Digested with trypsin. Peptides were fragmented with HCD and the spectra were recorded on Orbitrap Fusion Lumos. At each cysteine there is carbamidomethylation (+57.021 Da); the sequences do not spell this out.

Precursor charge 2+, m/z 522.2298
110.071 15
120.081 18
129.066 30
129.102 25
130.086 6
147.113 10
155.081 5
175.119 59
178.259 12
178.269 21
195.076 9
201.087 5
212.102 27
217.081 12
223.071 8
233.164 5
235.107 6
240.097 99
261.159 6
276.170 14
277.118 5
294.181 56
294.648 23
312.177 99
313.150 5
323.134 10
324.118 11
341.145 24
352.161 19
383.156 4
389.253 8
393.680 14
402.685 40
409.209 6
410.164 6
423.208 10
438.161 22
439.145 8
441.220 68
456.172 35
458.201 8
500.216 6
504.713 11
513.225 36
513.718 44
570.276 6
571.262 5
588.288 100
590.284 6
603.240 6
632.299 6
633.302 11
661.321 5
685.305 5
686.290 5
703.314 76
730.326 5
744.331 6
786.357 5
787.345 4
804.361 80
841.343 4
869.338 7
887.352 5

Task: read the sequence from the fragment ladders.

For the precursor at m/z 522.2298 in charge state 2+, the neutral mass is 1042.445 Da.

In the y series, reading runs from the C-terminus and begins at water plus a proton (19.018):
y1 175.119: +156.101 = R
y2 312.177: +137.058 = H
y3 441.220: +129.043 = E
y4 588.288: +147.068 = F
y5 703.314: +115.026 = D
y6 804.361: +101.047 = T
Mass difference, last y ion to MH+: 239.09 = residues left unassigned

Starting from a proton (1.007), the b series reads from the N-terminus:
b(n) 240.097: +239.090 = residues left unassigned
b(n) 341.145: +101.048 = T
b(n) 456.172: +115.027 = D
b(n) 603.240: +147.068 = F
b(n) 869.338: +266.098 = tentatively E + H, order unknown
Gap from the last b ion to MH+ - H2O: 156.10 = R

From these steps alone: [239.090]TDFEHR.

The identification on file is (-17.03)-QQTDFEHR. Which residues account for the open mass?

(-17.03)-QQ accounts for the 239.090 gap (calc. 239.091).
Calculated mass 1042.447 Da; observed 1042.445 Da.

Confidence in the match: firm
Ion assignments: imm. H = 110.071; imm. F = 120.081; y_1 = 175.119; a_2 = 212.102; TD internal = 217.081; b_2-NH3 = 223.071; b_2 = 240.097; FE internal = 277.118; y_4(2+) = 294.648; y_2 = 312.177; a_3 = 313.150; b_3-H2O = 323.134; b_3-NH3 = 324.118; b_3 = 341.145; y_5(2+) = 352.161; y_6-H2O(2+) = 393.680; y_6(2+) = 402.685; y_3-H2O = 423.208; b_4-H2O = 438.161; b_4-NH3 = 439.145; y_3 = 441.220; b_4 = 456.172; y_7-NH3(2+) = 458.201; precursor-H2O(2+) = 513.225; precursor-NH3(2+) = 513.718; y_4-H2O = 570.276; y_4-NH3 = 571.262; y_4 = 588.288; b_5 = 603.240; y_5-H2O = 685.305; y_5-NH3 = 686.290; y_5 = 703.314; y_6-H2O = 786.357; y_6 = 804.361; a_7 = 841.343; b_7 = 869.338